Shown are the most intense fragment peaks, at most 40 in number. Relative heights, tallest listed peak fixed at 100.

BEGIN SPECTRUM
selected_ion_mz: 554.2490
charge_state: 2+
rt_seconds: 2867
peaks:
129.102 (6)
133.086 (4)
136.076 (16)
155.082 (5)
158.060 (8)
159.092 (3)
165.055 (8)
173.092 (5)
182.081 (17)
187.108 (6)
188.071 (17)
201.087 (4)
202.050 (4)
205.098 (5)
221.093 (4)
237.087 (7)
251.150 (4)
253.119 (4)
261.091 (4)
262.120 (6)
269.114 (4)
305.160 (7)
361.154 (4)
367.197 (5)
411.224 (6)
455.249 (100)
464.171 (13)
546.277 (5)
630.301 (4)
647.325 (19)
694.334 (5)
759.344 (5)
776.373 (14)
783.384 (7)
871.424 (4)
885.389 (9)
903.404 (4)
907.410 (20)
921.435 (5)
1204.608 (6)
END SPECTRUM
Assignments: immonium W 159.09 | a2 173.09 | b2 201.09 | y1 205.10 | y4 546.28 | y5-NH3 630.30 | y5 647.33 | y6-NH3 759.34 | y6 776.37 | b8-H2O 885.39 | b8 903.40 | y7 907.41
Putative peptide: EAMETRGQW
Conf.: very strong
Next best: none found
Molecular formula: C46H70N14O16S
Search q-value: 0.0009
From protein: Bridge-like lipid transfer protein family member 3A (BLTP3A, Q6BDS2)
Observed mass: 1106.483 Da

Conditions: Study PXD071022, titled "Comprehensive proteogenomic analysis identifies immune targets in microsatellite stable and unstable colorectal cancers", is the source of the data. The biological source of the sample is Homo sapiens. Conditions of this sample: material: primary tumor tissue (large intestine); clinical group: colorectal adenocarcinoma; extract: HLA class I peptides (W6/32 immunoprecipitation). Measurement was carried out with no protease digestion. MS/MS acquired on Orbitrap Ascend.